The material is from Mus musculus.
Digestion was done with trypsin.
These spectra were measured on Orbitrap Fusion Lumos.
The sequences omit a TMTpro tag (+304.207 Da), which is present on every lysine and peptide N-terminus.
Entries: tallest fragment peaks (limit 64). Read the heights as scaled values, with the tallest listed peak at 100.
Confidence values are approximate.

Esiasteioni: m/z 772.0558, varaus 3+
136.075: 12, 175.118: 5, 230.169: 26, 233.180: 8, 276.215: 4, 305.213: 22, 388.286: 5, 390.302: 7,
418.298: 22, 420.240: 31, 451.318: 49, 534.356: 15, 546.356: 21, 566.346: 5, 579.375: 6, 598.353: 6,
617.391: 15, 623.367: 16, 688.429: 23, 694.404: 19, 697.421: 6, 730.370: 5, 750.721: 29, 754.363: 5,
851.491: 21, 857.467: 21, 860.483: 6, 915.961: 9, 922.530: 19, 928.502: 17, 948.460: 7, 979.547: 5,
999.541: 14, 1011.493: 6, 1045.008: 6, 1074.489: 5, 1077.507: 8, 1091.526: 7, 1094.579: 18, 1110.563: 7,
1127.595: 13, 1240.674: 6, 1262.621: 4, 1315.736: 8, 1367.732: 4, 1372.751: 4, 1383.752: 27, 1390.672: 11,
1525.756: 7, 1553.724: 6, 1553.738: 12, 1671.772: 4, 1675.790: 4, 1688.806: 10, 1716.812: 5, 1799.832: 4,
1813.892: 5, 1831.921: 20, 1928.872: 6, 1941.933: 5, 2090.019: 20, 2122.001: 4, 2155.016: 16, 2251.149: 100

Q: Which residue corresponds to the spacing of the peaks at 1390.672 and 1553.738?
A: Peak-to-peak difference 163.066; matches tyrosine (Y), residue mass 163.063.

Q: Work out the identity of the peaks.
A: 136.08 Y immonium | 305.21 intact tag | 420.24 b1 | 451.32 y1 | 534.36 y2-CH4SO | 598.35 y2 | 697.42 y3-CH4SO | 750.72 precursor-CH4SO^3 | 860.48 y4-CH4SO | 1074.49 b6-NH3 | 1091.53 b6 | 1390.67 b9 | 1553.74 b10 | 1688.81 a11 | 1716.81 b11 | 1799.83 b12-CH4SO

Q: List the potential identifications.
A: DQREEELGEYYM[+15.9949]K, secure, 99%

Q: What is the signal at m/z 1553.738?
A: The ion b10 accounts for m/z 1553.738: the first 10 residues (DQREEELGEY), charge 1+.

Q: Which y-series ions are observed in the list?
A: y1 and y2.

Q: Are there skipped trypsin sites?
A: 1: after R3.

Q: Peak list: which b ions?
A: b1, b6, b9, b10 and b11.